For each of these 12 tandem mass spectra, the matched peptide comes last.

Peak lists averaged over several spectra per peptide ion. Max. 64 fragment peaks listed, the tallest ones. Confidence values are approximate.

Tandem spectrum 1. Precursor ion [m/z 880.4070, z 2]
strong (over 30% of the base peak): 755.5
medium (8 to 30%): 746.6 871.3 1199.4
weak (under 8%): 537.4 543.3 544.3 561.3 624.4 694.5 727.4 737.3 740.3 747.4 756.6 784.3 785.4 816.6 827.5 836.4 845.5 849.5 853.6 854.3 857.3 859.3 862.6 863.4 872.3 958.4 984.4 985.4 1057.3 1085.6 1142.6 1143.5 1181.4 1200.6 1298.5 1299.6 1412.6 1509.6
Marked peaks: y5 624.4 | y6 +C[Carbamidomethyl] 784.3 | y8 +IS 984.4 | y10 +GT 1142.6 | y11 +G 1199.4 | y12 +V 1298.5 | y14 2+ +PN 755.5 | b5 561.3 | y7-NH3 854.3 | y14-H2O 2+ 746.6 | b10-H2O 958.4 | y6 M+1 785.4 | y8 M+1 985.4 | y10 M+1 1143.5 | y11 M+1 1200.6 | y12 M+1 1299.6
Best match: SYPNVGGTISC[Carbamidomethyl]STFNR (99%)
PTMs: carbamidomethylation on C11; Elemental formula: C74H114N22O26S; Matched intensity: 71%

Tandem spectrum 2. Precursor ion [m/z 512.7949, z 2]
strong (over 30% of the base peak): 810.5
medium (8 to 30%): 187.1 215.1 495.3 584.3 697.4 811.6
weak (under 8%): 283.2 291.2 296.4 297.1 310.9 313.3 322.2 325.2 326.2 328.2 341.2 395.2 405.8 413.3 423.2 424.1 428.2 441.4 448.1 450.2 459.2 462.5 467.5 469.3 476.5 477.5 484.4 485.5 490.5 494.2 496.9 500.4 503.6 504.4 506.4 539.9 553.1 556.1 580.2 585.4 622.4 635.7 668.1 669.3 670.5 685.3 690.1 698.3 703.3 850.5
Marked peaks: y2 +FR 322.2 | y3 +F 469.3 | y4 +D 584.3 | y5 +L 697.4 | y6 +L 810.5 | y6 2+ 405.8 | b2 +TI 215.1 | b3 +L 328.2 | b4 +L 441.4 | b6-H2O 685.3 | a2 187.1 | y4 M+1 585.4 | y5 M+1 698.3 | y6 M+1 811.6
Best match: TILLDFFR (99%)
PTMs: none; Elemental formula: C50H77N11O12; Matched intensity: 73%

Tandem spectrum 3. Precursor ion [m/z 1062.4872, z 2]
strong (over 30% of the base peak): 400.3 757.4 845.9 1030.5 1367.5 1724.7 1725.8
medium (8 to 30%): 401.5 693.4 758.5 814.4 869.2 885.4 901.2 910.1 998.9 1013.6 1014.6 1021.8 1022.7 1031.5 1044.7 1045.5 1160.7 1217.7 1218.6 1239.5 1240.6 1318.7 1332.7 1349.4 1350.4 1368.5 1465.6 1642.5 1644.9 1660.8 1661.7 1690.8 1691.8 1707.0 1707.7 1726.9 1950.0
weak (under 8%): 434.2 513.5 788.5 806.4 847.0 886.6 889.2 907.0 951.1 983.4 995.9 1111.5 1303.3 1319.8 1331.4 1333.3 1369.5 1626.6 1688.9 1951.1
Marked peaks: y3 +PQR 400.3 | y4 +I 513.5 | y6 +PM[Oxidation] 757.4 | y7 +Q 885.4 | y8 +Q 1013.6 | y9 +F 1160.7 | y10 +G 1217.7 | y11 +T 1318.7 | y12 +M[Oxidation] 1465.6 | y14 +PQ 1690.8 | y14 2+ 845.9 | y15 2+ +Q 910.1 | y16 2+ +M[Oxidation] 983.4 | b4 434.2 | b7 +PQM[Oxidation] 806.4 | b10 +TGF 1111.5 | b11 +Q 1239.5 | b12 +Q 1367.5 | b15 +PM[Oxidation]I 1724.7 | b17 +PQ 1950.0 | b8-H2O 889.2 | b15-NH3 1707.7 | y6 M+1 758.5 | y7 M+1 886.6 | y8 M+1 1014.6 | y10 M+1 1218.6 | b11 M+1 1240.6 | y11 M+1 1319.8 | b12 M+1 1368.5 | y14 M+1 1691.8 | b15 M+1 1725.8 | b17 M+1 1951.1
Best match: TGM[Oxidation]QPQM[Oxidation]TGFQQPM[Oxidation]IPQR (99%)
PTMs: oxidation on M3, oxidation on M7 and oxidation on M14; Elemental formula: C88H142N26O29S3; Matched intensity: 58%

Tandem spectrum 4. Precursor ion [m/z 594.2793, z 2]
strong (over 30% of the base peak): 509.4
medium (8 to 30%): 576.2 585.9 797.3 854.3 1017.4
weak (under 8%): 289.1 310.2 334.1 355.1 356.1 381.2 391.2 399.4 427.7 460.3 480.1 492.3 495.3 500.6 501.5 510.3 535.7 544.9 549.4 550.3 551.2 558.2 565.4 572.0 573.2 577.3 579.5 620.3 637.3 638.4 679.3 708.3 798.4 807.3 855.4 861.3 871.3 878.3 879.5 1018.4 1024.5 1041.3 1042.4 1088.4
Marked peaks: y2 +YK 310.2 | y3 +A 381.2 | y5 +QQ 637.3 | y6 +C[Carbamidomethyl] 797.3 | y7 +G 854.3 | y8 +Y 1017.4 | y9 2+ +A 544.9 | b5 551.2 | b7 +QQ 807.3 | b8 +A 878.3 | b9 +Y 1041.3 | y8 2+ or y4 509.4 | y5 M+1 638.4 | y6 M+1 798.4 | y7 M+1 855.4 | y8 M+1 1018.4 | b9 M+1 1042.4
Best match: VAYGC[Carbamidomethyl]QQAYK (99%)
PTMs: carbamidomethylation on C5; Elemental formula: C52H78N14O16S; Matched intensity: 72%

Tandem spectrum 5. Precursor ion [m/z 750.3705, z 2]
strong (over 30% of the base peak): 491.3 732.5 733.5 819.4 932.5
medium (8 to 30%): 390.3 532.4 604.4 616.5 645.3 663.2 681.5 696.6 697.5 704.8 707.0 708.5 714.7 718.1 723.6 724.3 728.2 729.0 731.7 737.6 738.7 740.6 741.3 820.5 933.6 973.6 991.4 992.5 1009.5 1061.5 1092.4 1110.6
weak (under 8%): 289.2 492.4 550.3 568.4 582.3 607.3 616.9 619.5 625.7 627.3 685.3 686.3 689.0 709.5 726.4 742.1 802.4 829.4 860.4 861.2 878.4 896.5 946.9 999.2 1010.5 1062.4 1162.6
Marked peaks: y2 +NR 289.2 | y3 +T 390.3 | y4 +T 491.3 | y5 +I 604.4 | y6 +Q 732.5 | y7 +S 819.4 | y8 +I 932.5 | y9 +E 1061.5 | y10 +T 1162.6 | b5 568.4 | b6 +I 681.5 | b8 +SQ 896.5 | b9 +I 1009.5 | b10 +T 1110.6 | y7-NH3 802.4 | y11-H2O 2+ 616.5 | b5-H2O 550.3 | b8-H2O 878.4 | precursor-H2O 2+ 741.3 | y4 M+1 492.4 | y6 M+1 733.5 | y7 M+1 820.5 | y8 M+1 933.6 | b9 M+1 1010.5 | y9 M+1 1062.4
Best match: YSSTEISQITTNR (99%)
PTMs: none; Elemental formula: C62H102N18O25; Matched intensity: 59%

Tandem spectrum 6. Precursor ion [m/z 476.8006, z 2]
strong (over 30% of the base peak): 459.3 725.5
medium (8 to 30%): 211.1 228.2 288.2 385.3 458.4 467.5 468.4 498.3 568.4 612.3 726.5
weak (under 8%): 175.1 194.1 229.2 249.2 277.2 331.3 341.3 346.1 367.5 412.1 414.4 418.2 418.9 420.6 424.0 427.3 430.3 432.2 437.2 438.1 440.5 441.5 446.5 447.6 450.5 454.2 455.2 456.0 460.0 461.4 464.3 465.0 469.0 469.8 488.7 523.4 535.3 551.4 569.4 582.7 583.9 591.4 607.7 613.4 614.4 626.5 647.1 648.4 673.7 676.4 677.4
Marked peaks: y1 +R 175.1 | y2 +I 288.2 | y3 +P 385.3 | y4 +L 498.3 | y5 +N 612.3 | y6 +L 725.5 | b2 +VQ 228.2 | b3 +L 341.3 | b4 +N 455.2 | b5 +L 568.4 | b2-NH3 211.1 | b5-NH3 551.4 | b6-NH3 648.4 | b5 M+1 569.4 | y5 M+1 613.4 | y6 M+1 726.5
Best match: VQLNLPIR (99%)
PTMs: none; Elemental formula: C43H77N13O11; Matched intensity: 54%

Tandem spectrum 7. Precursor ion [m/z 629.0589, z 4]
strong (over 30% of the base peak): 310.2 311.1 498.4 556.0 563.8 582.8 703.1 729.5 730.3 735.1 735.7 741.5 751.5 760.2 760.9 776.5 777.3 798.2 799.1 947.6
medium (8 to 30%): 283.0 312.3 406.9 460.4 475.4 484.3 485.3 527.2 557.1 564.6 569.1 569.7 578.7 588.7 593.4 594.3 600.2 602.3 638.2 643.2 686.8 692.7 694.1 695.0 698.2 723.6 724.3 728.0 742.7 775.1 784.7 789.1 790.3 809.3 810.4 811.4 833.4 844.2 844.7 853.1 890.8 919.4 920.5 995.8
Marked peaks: y2 +YK 310.2 | y8 919.4 | y8 2+ 460.4 | y11 2+ +NKI 638.2 | y13 2+ +DE 760.2 | y14 2+ +W 853.1 | b6 809.3 | b7 2+ +W 498.4 | b8 2+ +D 556.0 | b11 2+ +ENK 741.5 | b12 2+ +I 798.2 | y6 or y18 3+ 735.1 | y8 M+1 920.5
Best match: YFKPSWWDENKIPSNPVDYK (99%)
PTMs: none; Elemental formula: C120H165N27O33; Matched intensity: 29%

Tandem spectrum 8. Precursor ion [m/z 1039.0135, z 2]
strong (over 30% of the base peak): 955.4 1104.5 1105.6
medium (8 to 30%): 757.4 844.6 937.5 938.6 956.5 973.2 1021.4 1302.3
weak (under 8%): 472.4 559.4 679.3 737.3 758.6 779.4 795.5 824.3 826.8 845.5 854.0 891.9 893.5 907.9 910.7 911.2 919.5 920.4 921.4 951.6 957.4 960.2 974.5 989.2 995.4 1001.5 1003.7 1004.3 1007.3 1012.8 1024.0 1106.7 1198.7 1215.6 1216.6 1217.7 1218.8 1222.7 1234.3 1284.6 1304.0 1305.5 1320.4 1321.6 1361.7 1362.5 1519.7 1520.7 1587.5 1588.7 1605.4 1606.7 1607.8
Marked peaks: y4 472.4 | y5 +S 559.4 | y7 +PT 757.4 | y8 +S 844.6 | y9 +Y 1007.3 | y10 +P 1104.5 | y11 +I 1217.7 | y13 +GS 1361.7 | y15 +GT 1519.7 | y16 +S 1606.7 | b11 973.2 | b14 +PYS 1320.4 | b11-H2O 955.4 | b13-H2O 1215.6 | b14-H2O 1302.3 | y7 M+1 758.6 | y8 M+1 845.5 | b11-H2O M+1 956.5 | y10 M+1 1105.6 | y11 M+1 1218.8 | b14 M+1 1321.6 | y13 M+1 1362.5 | y15 M+1 1520.7 | y16 M+1 1607.8
Best match: TGPSQSGTGSIPYSPTSPLSR (99%)
PTMs: none; Elemental formula: C88H141N25O33; Matched intensity: 65%

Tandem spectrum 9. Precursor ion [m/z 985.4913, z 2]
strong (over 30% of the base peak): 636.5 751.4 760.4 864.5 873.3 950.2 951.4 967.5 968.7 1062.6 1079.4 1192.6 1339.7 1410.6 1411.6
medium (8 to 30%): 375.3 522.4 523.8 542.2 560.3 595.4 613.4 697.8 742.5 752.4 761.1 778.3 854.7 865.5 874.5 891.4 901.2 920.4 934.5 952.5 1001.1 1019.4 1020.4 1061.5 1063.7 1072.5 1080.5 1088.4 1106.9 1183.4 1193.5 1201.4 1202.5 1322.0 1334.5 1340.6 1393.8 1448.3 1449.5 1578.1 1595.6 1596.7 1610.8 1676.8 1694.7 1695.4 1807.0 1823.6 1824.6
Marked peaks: y3 +VEK 375.3 | y4 +F 522.4 | y5 +N 636.5 | y6 +D 751.4 | y7 +I 864.5 | y8 +S 951.4 | y9 +Q 1079.4 | y10 +I 1192.6 | y11 +F 1339.7 | y12 +A 1410.6 | y14 +TV 1610.8 | b5 560.3 | b7 +AF 778.3 | b8 +I 891.4 | b9 +Q 1019.4 | b12 +SID 1334.5 | b14 +NF 1595.6 | b15 +V 1694.7 | y9-H2O 1061.5 | b5-H2O 542.2 | b6-H2O 613.4 | b7-H2O 760.4 | b8-H2O 873.3 | b10-H2O 1088.4 | b15-H2O 1676.8 | y6 M+1 752.4 | y7 M+1 865.5 | y8 M+1 952.5 | b9 M+1 1020.4 | y9 M+1 1080.5 | y10 M+1 1193.5 | y11 M+1 1340.6 | y12 M+1 1411.6 | b14 M+1 1596.7
Best match: TEETVAFIQSIDNFVEK (99%)
PTMs: none; Elemental formula: C88H136N20O31; Matched intensity: 64%

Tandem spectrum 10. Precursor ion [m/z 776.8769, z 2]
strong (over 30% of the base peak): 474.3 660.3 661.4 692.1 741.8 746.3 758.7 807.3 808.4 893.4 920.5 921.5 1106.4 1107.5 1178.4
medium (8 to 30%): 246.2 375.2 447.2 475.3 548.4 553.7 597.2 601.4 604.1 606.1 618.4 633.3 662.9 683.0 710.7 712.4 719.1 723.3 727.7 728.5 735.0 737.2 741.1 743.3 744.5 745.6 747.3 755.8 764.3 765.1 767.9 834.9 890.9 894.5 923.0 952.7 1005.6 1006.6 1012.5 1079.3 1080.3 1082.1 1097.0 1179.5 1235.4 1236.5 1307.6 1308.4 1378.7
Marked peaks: y2 +AR 246.2 | y3 +E 375.2 | y4 +V 474.3 | y6 +GE 660.3 | y7 +M[Oxidation] 807.3 | y8 +I 920.5 | y9 +W 1106.4 | y9 2+ 553.7 | y10 +E 1235.4 | y10 2+ 618.4 | y11 2+ +F 692.1 | b4 447.2 | b5 +W 633.3 | b6 +I 746.3 | b7 +M[Oxidation] 893.4 | b9 +GE 1079.3 | b10 +V 1178.4 | b11 +E 1307.6 | b12 +A 1378.7 | precursor-H2O 2+ 767.9 | y4 M+1 475.3 | y6 M+1 661.4 | b6 M+1 747.3 | y7 M+1 808.4 | b7 M+1 894.5 | y8 M+1 921.5 | b9 M+1 1080.3 | y9 M+1 1107.5 | b10 M+1 1179.5 | y10 M+1 1236.5
Best match: VAFEWIM[Oxidation]GEVEAR (99%)
PTMs: oxidation on M7; Elemental formula: C70H105N17O21S; Matched intensity: 64%

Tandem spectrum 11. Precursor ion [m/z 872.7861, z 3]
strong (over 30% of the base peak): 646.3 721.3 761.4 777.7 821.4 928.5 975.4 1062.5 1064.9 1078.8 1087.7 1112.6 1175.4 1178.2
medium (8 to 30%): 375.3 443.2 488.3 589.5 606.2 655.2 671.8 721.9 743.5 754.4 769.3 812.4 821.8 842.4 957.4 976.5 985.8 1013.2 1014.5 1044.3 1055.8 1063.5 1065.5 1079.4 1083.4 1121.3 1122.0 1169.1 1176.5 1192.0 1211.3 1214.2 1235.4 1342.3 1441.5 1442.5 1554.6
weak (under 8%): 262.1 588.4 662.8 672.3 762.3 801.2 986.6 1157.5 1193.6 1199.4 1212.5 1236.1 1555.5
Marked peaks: y2 +DK 262.1 | y3 +L 375.3 | y4 +L 488.3 | y5 +T 589.5 | y6 +G 646.3 | y7 +D 761.4 | y9 +DV 975.4 | y10 +S 1062.5 | y11 +I 1175.4 | y11 2+ 588.4 | y20 2+ 1087.7 | b4 443.2 | b7 +PTL 754.4 | b10 +DTL 1083.4 | b11 +Q 1211.3 | b12 2+ +M 671.8 | b13 +V 1441.5 | b13 2+ 721.3 | b14 +I 1554.6 | b14 2+ 777.7 | b15 2+ +S 821.4 | b17 2+ +DV 928.5 | b18 2+ +D 985.8 | b19 2+ +G 1014.5 | b20 2+ +T 1064.9 | b21 2+ +L 1121.3 | b22 2+ +L 1178.2 | b23 2+ +D 1235.4 | y8-H2O 842.4 | y9-H2O 957.4 | y11-H2O 1157.5 | y22-H2O 2+ 1192.0 | b11-H2O 1193.6 | b12-H2O 2+ 662.8 | b15-H2O 2+ 812.4 | b21-H2O 2+ 1112.6 | b22-H2O 2+ 1169.1 | y7 M+1 762.3 | y9 M+1 976.5 | y10 M+1 1063.5 | y11 M+1 1176.5 | b11 M+1 1212.5 | b13 M+1 1442.5 | b14 M+1 1555.5
Best match: TNNLPTLDTLQMVISDVDGTLLDK (99%)
PTMs: none; Elemental formula: C112H190N28O41S; Matched intensity: 81%

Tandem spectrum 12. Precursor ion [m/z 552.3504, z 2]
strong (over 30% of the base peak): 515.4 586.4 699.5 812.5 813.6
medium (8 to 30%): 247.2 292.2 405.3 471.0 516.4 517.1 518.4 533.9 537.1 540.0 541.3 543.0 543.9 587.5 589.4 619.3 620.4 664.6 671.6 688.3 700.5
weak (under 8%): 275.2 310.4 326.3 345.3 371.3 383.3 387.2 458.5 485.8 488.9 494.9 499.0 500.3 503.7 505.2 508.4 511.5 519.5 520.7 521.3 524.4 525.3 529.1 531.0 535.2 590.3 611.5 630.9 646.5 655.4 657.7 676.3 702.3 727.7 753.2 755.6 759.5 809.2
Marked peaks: y3 +AVR 345.3 | y5 +GL 515.4 | y6 +A 586.4 | y7 +L 699.5 | y8 +L 812.5 | y9 2+ +K 471.0 | b2 +YK 292.2 | b3 +L 405.3 | b4 +L 518.4 | b5 +A 589.4 | b6 +G 646.5 | b7 +L 759.5 | b2-NH3 275.2 | b3-H2O 387.2 | b4-H2O 500.3 | y5 M+1 516.4 | b4 M+1 519.5 | y6 M+1 587.5 | b5 M+1 590.3 | y7 M+1 700.5 | y8 M+1 813.6
Best match: YKLLAGLAVR (99%)
PTMs: none; Elemental formula: C52H90N14O12; Matched intensity: 58%

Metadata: This one is from Schizosaccharomyces pombe. The experiment used CID for fragmentation. The fragment scans are low resolution (about ±0.5 m/z).